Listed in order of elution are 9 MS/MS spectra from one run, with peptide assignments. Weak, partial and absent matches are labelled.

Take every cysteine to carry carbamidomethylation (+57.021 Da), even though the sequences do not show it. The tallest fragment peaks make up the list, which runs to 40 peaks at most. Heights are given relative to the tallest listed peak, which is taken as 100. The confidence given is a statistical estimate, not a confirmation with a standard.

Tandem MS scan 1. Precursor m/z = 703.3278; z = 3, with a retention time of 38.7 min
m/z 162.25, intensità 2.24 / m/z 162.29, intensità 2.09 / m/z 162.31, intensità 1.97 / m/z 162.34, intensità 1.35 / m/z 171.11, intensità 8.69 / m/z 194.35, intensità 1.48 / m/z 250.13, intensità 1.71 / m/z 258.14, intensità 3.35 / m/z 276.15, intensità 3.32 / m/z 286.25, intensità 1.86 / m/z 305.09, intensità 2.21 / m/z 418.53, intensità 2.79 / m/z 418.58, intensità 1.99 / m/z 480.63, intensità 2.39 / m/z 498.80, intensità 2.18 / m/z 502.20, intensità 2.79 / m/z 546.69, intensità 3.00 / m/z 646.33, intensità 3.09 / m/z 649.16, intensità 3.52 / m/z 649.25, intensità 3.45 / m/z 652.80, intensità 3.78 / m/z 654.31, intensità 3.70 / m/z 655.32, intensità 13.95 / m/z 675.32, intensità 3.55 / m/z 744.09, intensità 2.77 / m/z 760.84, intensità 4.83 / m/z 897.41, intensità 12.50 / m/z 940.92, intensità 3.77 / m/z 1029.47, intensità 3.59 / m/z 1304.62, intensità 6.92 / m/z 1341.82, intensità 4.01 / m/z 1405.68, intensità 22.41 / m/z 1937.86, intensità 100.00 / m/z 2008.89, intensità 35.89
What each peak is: 276.15 -> y2 | 1304.62 -> y11 | 652.80 -> y11^2 | 760.84 -> y13^2 | 897.41 -> y15^2 | 940.92 -> y16^2 | 1937.86 -> y17 | 2008.89 -> y18 | 171.11 -> b2 | 675.32 -> b7 | 258.14 -> y2-H2O | 305.09 -> internal GSC
Top candidate: VAGSCISEPLKEDTTEDEK
Probability: 90%
Runners-up: none found
Modified residues: only the fixed ones | Chemical formula: C86H142N22O37S | Mass error: -0.5 ppm

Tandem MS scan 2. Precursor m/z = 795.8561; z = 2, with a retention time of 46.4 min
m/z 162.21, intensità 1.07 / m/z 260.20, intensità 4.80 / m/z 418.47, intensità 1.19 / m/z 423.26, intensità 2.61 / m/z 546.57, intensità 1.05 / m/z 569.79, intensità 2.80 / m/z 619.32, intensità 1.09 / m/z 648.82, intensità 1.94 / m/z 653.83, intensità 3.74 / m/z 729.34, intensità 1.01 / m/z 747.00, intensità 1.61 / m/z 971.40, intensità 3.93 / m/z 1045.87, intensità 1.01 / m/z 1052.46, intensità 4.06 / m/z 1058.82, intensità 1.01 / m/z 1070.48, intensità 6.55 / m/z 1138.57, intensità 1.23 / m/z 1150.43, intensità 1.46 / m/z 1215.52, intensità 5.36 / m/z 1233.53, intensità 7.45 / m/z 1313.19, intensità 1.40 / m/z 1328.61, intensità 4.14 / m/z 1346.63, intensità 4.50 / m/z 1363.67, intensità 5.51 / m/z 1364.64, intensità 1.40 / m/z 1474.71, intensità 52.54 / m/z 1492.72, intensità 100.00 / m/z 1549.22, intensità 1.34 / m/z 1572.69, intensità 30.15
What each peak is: 260.20 -> y2 | 423.26 -> y3 | 1138.57 -> y9 | 569.79 -> y9^2 | 619.32 -> y10^2 | 653.83 -> y11-H3PO4^2 | 1363.67 -> y12-H3PO4 | 971.40 -> b9-H3PO4 | 1150.43 -> b10-H2O | 1233.53 -> b11-H3PO4 | 1346.63 -> b12-H3PO4
Top candidate: EGS(+79.97)VSERDEVYLK
Probability: 99%
Runners-up: none found
Modified residues: phosphorylation on S3 | Chemical formula: C64H104N17O28P | Mass error: +0.1 ppm

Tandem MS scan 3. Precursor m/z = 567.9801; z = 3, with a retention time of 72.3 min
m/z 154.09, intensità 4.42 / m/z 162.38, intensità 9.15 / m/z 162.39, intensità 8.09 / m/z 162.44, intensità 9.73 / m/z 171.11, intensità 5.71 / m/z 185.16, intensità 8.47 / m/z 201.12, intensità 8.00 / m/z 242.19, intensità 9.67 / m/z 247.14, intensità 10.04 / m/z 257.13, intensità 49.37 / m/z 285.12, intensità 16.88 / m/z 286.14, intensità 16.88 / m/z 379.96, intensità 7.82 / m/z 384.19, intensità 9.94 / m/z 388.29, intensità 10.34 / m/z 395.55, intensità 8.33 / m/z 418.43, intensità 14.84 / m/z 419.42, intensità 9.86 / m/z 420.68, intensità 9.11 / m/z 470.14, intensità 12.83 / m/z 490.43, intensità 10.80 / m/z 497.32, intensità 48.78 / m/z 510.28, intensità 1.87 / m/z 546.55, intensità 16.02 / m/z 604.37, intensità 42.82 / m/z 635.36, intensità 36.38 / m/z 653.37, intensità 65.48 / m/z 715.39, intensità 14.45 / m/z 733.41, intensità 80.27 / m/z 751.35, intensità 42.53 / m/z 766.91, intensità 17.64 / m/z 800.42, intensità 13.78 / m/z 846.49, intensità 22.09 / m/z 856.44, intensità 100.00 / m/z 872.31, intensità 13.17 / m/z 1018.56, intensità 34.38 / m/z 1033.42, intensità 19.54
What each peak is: 388.29 -> y3 | 604.37 -> y5 | 733.41 -> y6 | 846.49 -> y7 | 171.11 -> b2 | 286.14 -> b3 | 856.44 -> b8 | 242.19 -> y2-H2O
Top candidate: GIDIKDDVLETDKLK
Probability: 90%
Runners-up: none found
Modified residues: none | Chemical formula: C74H128N18O27 | Mass error: -0.7 ppm

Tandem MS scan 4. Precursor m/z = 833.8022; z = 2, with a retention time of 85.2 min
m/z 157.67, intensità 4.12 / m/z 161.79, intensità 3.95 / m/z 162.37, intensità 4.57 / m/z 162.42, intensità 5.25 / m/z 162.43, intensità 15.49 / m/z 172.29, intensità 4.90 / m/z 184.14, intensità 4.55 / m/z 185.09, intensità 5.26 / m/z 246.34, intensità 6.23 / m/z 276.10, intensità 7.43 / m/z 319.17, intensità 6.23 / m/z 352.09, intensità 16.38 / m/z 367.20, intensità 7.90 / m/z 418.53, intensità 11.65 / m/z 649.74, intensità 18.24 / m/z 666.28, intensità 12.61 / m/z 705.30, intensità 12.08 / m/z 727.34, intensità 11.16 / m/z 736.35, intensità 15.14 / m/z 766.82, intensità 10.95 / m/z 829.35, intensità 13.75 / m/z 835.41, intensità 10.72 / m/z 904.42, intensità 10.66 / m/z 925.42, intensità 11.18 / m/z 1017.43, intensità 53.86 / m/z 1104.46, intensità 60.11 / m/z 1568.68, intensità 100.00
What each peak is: 319.17 -> y3 | 666.28 -> y6 | 829.35 -> y7 | 1017.43 -> y9 | 1104.46 -> y10 | 185.09 -> b2-H3PO4 | 352.09 -> b3-H3PO4
Top candidate: TT(+79.97)S(+79.97)LSSTYSMEGSR
Probability: 50%
Runners-up: T(+79.97)TS(+79.97)LSSTYSMEGSR, probability 30%
The site of the modification is ambiguous.

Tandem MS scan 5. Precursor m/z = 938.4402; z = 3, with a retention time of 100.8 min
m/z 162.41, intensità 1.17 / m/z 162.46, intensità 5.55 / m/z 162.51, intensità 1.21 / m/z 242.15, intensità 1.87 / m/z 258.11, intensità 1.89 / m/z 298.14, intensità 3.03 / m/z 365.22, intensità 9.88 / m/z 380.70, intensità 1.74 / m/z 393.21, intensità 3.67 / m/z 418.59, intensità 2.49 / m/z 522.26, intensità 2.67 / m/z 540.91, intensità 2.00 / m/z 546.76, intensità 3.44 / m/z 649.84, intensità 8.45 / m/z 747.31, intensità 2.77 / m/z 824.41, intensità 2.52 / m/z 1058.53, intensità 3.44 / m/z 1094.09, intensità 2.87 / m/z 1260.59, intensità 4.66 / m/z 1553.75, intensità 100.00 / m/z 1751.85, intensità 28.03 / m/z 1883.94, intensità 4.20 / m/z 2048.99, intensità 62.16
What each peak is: 1058.53 -> y9 | 1260.59 -> y11 | 1751.85 -> y16 | 2048.99 -> y19 | 242.15 -> b2 | 1553.75 -> b14 | 747.31 -> b6-H2O | 258.11 -> internal EQ | 298.14 -> internal PAE | 393.21 -> internal PTPP
Top candidate: QLS(+79.97)VEQPAEPTPPVSDSGDKYSVFR
Probability: 60%
Runners-up: none found

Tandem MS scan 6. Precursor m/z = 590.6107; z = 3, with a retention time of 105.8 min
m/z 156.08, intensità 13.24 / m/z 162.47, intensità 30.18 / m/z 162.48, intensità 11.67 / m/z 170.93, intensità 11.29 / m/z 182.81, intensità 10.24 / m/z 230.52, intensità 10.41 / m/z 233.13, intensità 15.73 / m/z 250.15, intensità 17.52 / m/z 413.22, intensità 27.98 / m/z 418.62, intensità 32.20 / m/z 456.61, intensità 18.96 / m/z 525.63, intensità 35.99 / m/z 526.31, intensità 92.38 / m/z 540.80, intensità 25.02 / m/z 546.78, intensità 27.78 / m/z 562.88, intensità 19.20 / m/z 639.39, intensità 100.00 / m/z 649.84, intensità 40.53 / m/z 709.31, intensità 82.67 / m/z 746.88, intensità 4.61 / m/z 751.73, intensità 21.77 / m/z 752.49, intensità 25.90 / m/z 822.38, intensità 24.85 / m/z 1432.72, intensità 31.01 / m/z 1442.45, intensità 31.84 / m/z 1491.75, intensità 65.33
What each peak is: 413.22 -> y3 | 526.31 -> y4 | 639.39 -> y5 | 752.49 -> y6
Top candidate: S(+79.97)RPAS(+79.97)MDLLLLHTR
Probability: 90%
Runners-up: none found
Modified residues: phosphorylation on S1 and phosphorylation on S5 | Chemical formula: C69H122N22O26P2S | Mass error: +0.3 ppm

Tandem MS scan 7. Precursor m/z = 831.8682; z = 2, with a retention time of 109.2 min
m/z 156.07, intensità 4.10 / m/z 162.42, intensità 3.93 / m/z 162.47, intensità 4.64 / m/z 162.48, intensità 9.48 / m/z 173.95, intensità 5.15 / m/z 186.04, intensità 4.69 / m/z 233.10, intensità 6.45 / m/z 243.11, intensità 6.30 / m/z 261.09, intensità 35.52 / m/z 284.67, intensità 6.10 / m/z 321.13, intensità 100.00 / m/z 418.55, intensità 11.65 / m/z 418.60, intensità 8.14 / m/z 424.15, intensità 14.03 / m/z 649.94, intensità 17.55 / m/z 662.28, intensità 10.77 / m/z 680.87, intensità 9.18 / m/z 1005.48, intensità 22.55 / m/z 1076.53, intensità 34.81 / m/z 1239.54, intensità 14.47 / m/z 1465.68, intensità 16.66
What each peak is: 1005.48 -> y8 | 1076.53 -> y9 | 261.09 -> b2 | 424.15 -> b3 | 233.10 -> a2 | 243.11 -> internal AGN
Top candidate: MEYYAGNLCEVWK
Probability: 90%
Runners-up: none found
Modified residues: only the fixed ones | Chemical formula: C75H107N17O22S2 | Mass error: +0.0 ppm

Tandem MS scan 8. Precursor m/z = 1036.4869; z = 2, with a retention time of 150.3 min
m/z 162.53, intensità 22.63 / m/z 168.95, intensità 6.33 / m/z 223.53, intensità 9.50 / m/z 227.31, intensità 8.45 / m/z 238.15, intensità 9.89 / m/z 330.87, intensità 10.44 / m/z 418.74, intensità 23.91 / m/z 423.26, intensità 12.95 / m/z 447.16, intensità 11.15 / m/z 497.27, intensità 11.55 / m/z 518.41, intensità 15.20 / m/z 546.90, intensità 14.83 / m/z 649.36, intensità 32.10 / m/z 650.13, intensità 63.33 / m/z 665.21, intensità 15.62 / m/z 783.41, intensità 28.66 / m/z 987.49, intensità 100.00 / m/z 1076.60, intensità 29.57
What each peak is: 423.26 -> y3 | 649.36 -> y5 | 1076.60 -> y9 | 783.41 -> y14^2 | 665.21 -> b6 | 987.49 -> parent-H3PO4^2
Top candidate: (-17.03)-QDS(+79.97)LTGMSLGELKPELYK
Probability: 60%
Runners-up: (-17.03)-QDSLTGMS(+79.97)LGELKPELYK, probability 15%; (-17.03)-QDSLT(+79.97)GMSLGELKPELYK, probability 10%
The site of the modification is ambiguous.

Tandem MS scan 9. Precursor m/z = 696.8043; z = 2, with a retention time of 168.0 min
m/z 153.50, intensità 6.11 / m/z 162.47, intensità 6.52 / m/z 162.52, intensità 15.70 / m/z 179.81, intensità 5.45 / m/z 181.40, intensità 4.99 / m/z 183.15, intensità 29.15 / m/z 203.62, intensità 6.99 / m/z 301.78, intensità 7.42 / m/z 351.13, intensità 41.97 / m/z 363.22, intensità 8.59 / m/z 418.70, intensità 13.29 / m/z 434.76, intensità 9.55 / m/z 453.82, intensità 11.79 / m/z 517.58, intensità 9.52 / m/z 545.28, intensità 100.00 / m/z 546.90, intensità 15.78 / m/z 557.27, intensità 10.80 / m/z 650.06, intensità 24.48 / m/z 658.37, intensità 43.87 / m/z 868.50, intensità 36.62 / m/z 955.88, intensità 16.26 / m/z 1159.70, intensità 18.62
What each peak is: 545.28 -> y4 | 658.37 -> y5 | 868.50 -> y7 | 434.76 -> y7^2
Top candidate: (-17.03)-QDS(+79.97)MPILPSWR
Probability: 90%
Runners-up: none found
Modified residues: cyclisation to pyroglutamate on the N-terminus and phosphorylation on S3 | Chemical formula: C59H90N15O20PS | Mass error: -0.3 ppm

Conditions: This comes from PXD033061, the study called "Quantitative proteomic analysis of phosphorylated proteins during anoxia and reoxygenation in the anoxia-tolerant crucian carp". The specimen is from Carassius carassius. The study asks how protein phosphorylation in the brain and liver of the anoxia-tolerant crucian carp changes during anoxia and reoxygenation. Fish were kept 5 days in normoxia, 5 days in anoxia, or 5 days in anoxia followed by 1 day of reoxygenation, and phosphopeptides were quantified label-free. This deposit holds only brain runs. Experimental condition: material: brain; extract: phosphopeptides (TiO2 enrichment). The proteins underwent trypsin digestion. What were the spectra measured on? Q Exactive.